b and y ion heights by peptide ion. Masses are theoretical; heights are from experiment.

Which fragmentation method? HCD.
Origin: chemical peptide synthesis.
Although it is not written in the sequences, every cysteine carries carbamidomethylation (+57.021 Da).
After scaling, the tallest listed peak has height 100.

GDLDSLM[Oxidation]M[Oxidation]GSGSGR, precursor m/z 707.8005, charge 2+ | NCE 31
  173.056:14 b2
  175.119:7 y1
  232.140:22 y2
  286.140:22 b3
  319.172:15 y3
  376.194:40 y4
  401.167:18 b4
  407.663:25 y8(2+)
  463.226:22 y5
  464.205:16 y9(2+)
  488.199:21 b5
  507.721:13 y10(2+)
  520.247:83 y6
  565.234:7 y11(2+)
  601.283:11 b6
  621.776:12 y12(2+)
  667.283:86 y7
  748.318:5 b7
  814.318:100 y8
  895.354:2 b8
  927.402:35 y9
  1014.434:51 y10
  1129.461:31 y11

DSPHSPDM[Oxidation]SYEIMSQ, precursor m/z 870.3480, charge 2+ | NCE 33
  147.076:100 y1
  234.108:98 y2
  365.149:16 y3
  437.178:15 b4
  485.682:7 b9(2+)
  524.210:23 b5
  567.214:9 b10(2+)
  631.735:7 b11(2+)
  736.290:9 b7
  883.325:9 b8
  970.357:13 b9
  1133.420:9 b10
  1262.463:31 b11
  1375.547:16 b12

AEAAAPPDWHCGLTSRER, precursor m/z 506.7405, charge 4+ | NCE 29
  175.119:2 y1
  201.087:16 b2
  272.124:7 b3
  343.161:2 b4
  409.728:1 y7(2+)
  414.198:1 b5
  434.544:2 y10(3+)
  472.886:1 y11(3+)
  489.743:2 y8(2+)
  505.237:12 y12(3+)
  537.588:100 y13(3+)
  558.272:2 y9(2+)
  561.267:6 y14(3+)
  574.267:1 b16(3+)
  608.625:1 y16(3+)
  651.312:7 y10(2+)
  708.826:4 y11(2+)
  757.352:31 y12(2+)
  805.878:19 y13(2+)
  841.397:4 y14(2+)
  876.915:1 y15(2+)

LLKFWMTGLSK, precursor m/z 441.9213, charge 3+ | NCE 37
  147.113:32 y1
  227.175:8 b2
  234.145:100 y2
  347.229:18 y3
  355.270:3 b3
  404.250:58 y4
  489.267:3 b8(2+)
  502.339:16 b4
  505.298:70 y5
  636.339:28 y6
  688.418:9 b5
  822.418:19 y7
  969.486:22 y8

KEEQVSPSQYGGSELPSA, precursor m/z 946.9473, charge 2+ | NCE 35
  177.087:10 y2
  258.145:2 b2
  274.140:100 y3
  387.224:6 y4
  507.249:1 b9(2+)
  515.246:2 b4
  588.780:2 b10(2+)
  614.314:12 b5
  617.291:1 b11(2+)
  645.802:1 b12(2+)
  689.318:1 b13(2+)
  701.346:13 b6
  717.341:1 y8
  753.839:1 b14(2+)
  798.399:1 b7
  880.405:1 y9
  885.431:2 b8
  902.423:1 b17(2+)
  1013.490:6 b9
  1176.553:3 b10
  1192.548:1 y12
  1233.575:1 b11
  1290.596:1 b12
  1377.628:1 b13
  1506.671:1 b14
  1619.755:1 b15

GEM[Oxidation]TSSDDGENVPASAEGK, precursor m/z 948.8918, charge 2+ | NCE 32
  147.113:1 y1
  187.071:4 b2
  204.134:8 y2
  333.177:7 y3
  334.107:10 b3
  404.214:8 y4
  435.154:3 b4
  491.246:12 y5
  522.186:1 b5
  562.283:4 y6
  609.218:1 b6
  659.336:100 y7
  724.245:1 b7
  758.404:6 y8
  839.272:1 b8
  872.447:6 y9
  896.294:1 b9
  1001.490:1 y10
  1025.336:1 b10
  1058.511:6 y11
  1139.379:2 b11
  1173.538:4 y12
  1238.448:3 b12
  1288.565:4 y13
  1375.597:6 y14
  1406.538:1 b14
  1462.629:4 y15
  1563.677:3 y16

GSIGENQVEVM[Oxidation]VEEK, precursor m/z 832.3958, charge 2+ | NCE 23
  147.113:9 y1
  258.145:7 b3
  276.155:17 y2
  315.166:10 b4
  405.198:28 y3
  444.209:14 b5
  504.266:22 y4
  553.774:1 y9(2+)
  558.252:9 b6
  610.795:7 y10(2+)
  651.302:50 y5
  675.316:5 y11(2+)
  686.310:18 b7
  703.827:25 y12(2+)
  750.370:43 y6
  760.369:47 y13(2+)
  785.379:18 b8
  803.885:3 y14(2+)
  879.413:100 y7
  978.481:67 y8
  1013.490:10 b10
  1106.540:27 y9
  1160.525:6 b11
  1220.583:46 y10
  1259.594:8 b12
  1349.625:10 y11
  1388.636:6 b13
  1406.647:30 y12
  1517.679:3 b14